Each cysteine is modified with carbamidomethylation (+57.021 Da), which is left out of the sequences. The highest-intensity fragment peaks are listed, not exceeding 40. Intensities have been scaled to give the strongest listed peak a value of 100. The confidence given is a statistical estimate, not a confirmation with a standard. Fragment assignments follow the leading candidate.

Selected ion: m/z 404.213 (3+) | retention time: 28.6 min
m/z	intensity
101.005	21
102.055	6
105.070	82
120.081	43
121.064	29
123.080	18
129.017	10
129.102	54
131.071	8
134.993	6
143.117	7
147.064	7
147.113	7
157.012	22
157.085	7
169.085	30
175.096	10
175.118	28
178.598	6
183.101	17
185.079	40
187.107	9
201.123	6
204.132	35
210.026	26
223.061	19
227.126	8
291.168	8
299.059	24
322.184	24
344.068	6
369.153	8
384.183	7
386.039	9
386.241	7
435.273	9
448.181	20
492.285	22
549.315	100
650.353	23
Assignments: y1 +R = 175.118, y2 +F = 322.184, y3 +L = 435.273, y4 +G = 492.285, y5 +G = 549.315, y6 +T = 650.353, b4 = 448.181, b4-CH4SO = 384.183, immonium F = 120.081
Proposed sequence: DKGM(+15.99)LTGGLFR
Estimated probability: 99%
Formula: C52H87N15O16S; Bond coverage: 7 of 10; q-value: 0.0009; Source protein: Bacillopeptidase F (bpr, P16397); Location: 1026-1036; Taxon: Bacillus subtilis; Observed mass: 1209.617 Da; Order not shown by the fragments: D1-M4

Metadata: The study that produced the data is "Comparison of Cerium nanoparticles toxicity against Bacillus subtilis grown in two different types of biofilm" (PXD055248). The sample material stems from Bacillus subtilis. Recorded for this sample: strain: NCIB3610. The protease here was trypsin. Mass spectrometer: Q Exactive.